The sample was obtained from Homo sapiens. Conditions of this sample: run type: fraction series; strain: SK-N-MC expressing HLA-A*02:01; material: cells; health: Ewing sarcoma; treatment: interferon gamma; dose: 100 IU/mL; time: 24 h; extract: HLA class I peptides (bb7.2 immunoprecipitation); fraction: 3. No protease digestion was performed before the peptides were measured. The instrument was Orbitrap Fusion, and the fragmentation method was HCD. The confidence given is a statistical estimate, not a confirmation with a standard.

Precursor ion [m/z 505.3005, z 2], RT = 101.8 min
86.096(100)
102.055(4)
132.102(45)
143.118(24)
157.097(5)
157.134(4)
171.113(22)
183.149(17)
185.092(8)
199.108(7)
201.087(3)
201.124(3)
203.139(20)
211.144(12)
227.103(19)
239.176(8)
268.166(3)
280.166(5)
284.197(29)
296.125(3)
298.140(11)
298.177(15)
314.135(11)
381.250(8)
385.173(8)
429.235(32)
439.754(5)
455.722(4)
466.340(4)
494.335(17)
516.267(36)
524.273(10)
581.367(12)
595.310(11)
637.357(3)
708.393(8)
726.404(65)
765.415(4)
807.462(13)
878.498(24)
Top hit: GLLPISPEAL (confidence 99%)
PTMs: none | Molecular formula: C47H80N10O14 | Bonds covered: 7 of 9 | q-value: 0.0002 | From protein: Alpha-adducin (ADD1, P35611) | Residues: 254-263
Fragment annotation:
m/z 86.096: Imm-L/I
m/z 102.055: Imm-E
m/z 132.102: y1
m/z 143.118: a2
m/z 157.097: internal SP-CO
m/z 171.113: b2
m/z 183.149: internal LP-CO
m/z 185.092: internal SP
m/z 199.108: internal PE-CO
m/z 201.087: internal EA
m/z 201.124: internal IS
m/z 203.139: y2
m/z 211.144: internal LP
m/z 227.103: internal PE
m/z 280.166: internal PIS-H2O
m/z 284.197: b3
m/z 296.125: internal SPE-H2O
m/z 298.140: internal PEA
m/z 298.177: internal PIS
m/z 314.135: internal SPE
m/z 381.250: b4
m/z 385.173: internal SPEA
m/z 429.235: y4
m/z 466.340: a5
m/z 494.335: b5
m/z 516.267: y5
m/z 524.273: internal PISPE
m/z 581.367: b6
m/z 595.310: internal PISPEA
m/z 708.393: y7-H2O
m/z 726.404: y7
m/z 807.462: b8
m/z 878.498: b9